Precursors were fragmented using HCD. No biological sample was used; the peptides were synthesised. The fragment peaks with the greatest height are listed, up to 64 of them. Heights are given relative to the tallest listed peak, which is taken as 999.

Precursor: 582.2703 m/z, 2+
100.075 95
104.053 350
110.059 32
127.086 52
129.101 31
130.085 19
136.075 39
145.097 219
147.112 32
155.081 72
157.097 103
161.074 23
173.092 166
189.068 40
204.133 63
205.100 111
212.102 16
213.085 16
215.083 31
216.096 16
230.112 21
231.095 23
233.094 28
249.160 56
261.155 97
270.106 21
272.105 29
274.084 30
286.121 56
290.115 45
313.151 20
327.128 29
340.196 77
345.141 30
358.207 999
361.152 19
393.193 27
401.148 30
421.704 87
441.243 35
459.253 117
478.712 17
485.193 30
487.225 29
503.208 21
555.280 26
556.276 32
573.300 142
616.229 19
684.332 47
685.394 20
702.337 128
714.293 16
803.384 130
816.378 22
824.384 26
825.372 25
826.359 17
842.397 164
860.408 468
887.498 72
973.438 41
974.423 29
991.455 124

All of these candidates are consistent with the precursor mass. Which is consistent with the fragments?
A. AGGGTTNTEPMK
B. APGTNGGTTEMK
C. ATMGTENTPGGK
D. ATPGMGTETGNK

C; ATMGTENTPGGK. Matched b and y ions: 1 for A, 1 for B, 12 for C and 4 for D.

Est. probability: 99%
Fragment assignments:
104.053  Imm-M
129.101  y1-H2O
130.085  y1-NH3
145.097  a2
147.112  y1
155.081  b2-H2O
161.074  internal MG-CO
173.092  b2
189.068  internal MG
204.133  y2
205.100  internal TM-CO
212.102  internal PGG
213.085  internal TE-H2O
215.083  internal TM-H2O
216.096  internal NT
231.095  internal TE
233.094  internal TM
261.155  y3
272.105  internal TMG-H2O
286.121  b3-H2O
290.115  internal TMG
313.151  internal NTP
327.128  internal TEN-H2O
340.196  y4-H2O
345.141  internal TEN
358.207  y4
361.152  b4
393.193  y8-H2O²⁺
421.704  y9-H2O²⁺
441.243  y5-H2O
459.253  y5
487.225  y10-H2O²⁺
555.280  y6-H2O
556.276  y6-NH3
573.300  y6
684.332  y7-H2O
702.337  y7
803.384  y8
842.397  y9-H2O
860.408  y9
973.438  y10-H2O
974.423  y10-NH3
991.455  y10